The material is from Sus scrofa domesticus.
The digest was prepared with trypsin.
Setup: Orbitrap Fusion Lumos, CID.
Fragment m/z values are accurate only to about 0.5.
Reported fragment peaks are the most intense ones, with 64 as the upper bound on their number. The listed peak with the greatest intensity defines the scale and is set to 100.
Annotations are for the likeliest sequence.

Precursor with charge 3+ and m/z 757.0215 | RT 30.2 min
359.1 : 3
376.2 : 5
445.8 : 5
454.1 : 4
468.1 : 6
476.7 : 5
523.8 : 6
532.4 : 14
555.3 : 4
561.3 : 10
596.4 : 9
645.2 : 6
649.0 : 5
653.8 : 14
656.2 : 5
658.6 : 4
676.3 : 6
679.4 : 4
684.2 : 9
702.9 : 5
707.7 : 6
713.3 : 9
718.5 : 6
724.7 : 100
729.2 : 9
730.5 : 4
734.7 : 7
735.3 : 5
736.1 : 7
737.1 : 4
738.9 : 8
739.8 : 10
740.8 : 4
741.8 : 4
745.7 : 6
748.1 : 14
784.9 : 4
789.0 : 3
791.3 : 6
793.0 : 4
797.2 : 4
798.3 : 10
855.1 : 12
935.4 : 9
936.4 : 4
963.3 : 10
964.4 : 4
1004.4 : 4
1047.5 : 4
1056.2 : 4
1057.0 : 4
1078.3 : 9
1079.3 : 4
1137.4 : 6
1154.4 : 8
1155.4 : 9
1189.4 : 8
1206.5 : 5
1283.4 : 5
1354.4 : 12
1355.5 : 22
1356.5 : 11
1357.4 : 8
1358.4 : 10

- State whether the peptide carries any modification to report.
  Yes. To be listed: a TMT 6/10/11-plex tag on the N-terminus.

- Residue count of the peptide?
  Number of residues: 18.

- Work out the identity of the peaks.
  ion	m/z
y5	561.3
y6 +D	676.3
y7 +D	791.3
y9 +GD	963.3
y10 +D	1078.3
y11 +Q	1206.5
y13^2+ +HQ	736.1
b3 +[TMT6plex]-PVE	555.3
b4 +E	684.2
b5 +N	798.3
b6 +H	935.4
b6^2+	468.1
b7^2+ +Q	532.4
b8^2+ +Q	596.4
b9^2+ +D	653.8
b11^2+ +GD	739.8
b12^2+ +D	797.2
b13^2+ +D	855.1
b16^2+ +SLV	1004.4
y11-17	1189.4
a4	656.2
b6 iso1	936.4
y9 iso1	964.4
y10 iso1	1079.3

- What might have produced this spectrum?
  [TMT6plex]-PVEENHQQDGDDDSLVSR
Probability correct: 99%

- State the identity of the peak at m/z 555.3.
  The peak at m/z 555.3 belongs to b3, i.e. the first 3 residues (PVE), charge 1+.

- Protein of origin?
  Nuclear pore complex protein Nup98-Nup96 (A0A480LXH8), residues 640 to 657; it is shared, with other genes numbering 18.